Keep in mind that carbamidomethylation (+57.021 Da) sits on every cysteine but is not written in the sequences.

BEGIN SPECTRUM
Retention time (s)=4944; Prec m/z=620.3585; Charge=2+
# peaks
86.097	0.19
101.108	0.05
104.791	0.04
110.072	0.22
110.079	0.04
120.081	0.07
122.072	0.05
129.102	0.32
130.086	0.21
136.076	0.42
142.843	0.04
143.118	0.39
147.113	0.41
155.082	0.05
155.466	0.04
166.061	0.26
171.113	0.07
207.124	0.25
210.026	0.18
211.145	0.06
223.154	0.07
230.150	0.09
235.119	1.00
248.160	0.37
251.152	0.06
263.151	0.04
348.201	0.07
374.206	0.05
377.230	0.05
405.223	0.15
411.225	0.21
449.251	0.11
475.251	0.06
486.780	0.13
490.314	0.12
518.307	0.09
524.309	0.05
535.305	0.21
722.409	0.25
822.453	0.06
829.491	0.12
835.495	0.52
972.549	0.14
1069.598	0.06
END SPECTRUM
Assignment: GLPHITPIYTK [almost certain, 99%]
Modifications: none | Calculated monoisotopic mass: 1238.7023 Da | Explained intensity: 88% | Backbone bonds with an ion: 8 of 10 | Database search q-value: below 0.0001 | Source protein: Uncharacterized protein (LtaPh_1612200, A0A640KCQ4)
Fragment matches: 86.10: immonium L/I, 101.11: immonium K, 110.07: immonium H, 129.10: y1-18, 130.09: y1-17, 136.08: immonium Y, 143.12: a2, 147.11: y1, 171.11: b2, 207.12: int. PH-28, 211.15: int. LP, 223.15: int. HI-28, 230.15: y2-18, 235.12: int. PH, 248.16: y2, 251.15: int. HI, 348.20: int. LPH, 374.21: int. PIY, 377.23: a4, 405.22: b4, 411.23: y3, 449.25: int. PHIT, 475.25: int. TPIY, 486.78: y8^2, 490.31: a5, 518.31: b5, 524.31: y4, 535.31: y9^2, 722.41: y6, 829.49: b8, 835.50: y7, 972.55: y8, 1069.60: y9

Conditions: Species listed for the study: Leishmania tarentolae and Trypanosoma cruzi cruzi. The protease used was trypsin. What were the spectra measured on? Q Exactive.